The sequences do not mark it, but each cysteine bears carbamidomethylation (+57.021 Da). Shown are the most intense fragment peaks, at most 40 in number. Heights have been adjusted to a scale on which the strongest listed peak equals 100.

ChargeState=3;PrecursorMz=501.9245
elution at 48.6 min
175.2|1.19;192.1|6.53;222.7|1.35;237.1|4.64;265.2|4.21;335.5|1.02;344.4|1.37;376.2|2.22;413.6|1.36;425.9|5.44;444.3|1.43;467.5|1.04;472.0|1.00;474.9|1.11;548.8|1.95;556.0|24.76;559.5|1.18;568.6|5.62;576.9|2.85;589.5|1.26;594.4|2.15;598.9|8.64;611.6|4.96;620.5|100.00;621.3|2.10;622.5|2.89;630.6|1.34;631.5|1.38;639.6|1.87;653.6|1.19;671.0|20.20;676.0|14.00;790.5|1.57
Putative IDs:
1) YTEIFYQDLRR	99%
Mods: none
Chemical formula: C69H102N18O20
Mass error: -0.1 ppm
Matched intensity: 69%
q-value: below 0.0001
Source protein: Cholesterol side-chain cleavage enzyme, mitochondrial (CYP11A1, P00189)
Position in protein: 280-290
Species: Bos taurus
Precursor neutral mass: 1502.752 Da
Interpreted peaks:
a2 237.1
b2 265.2
b3-H2O 376.2
y6++ 425.9
y8++ 556.0
y9++ 620.5
y10++ 671.0

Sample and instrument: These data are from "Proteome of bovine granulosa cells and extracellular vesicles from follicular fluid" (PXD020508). The sample was sourced from Bos taurus. Experimental condition: material: granulosa cells; setting: small antral follicles 3-6 mm; extract: SDS-PAGE 10 bands, in-gel trypsin digest. Digestion: trypsin. The mass spectrometer was LTQ Orbitrap Velos. Fragments were measured at unit resolution, so match them within 0.5 m/z.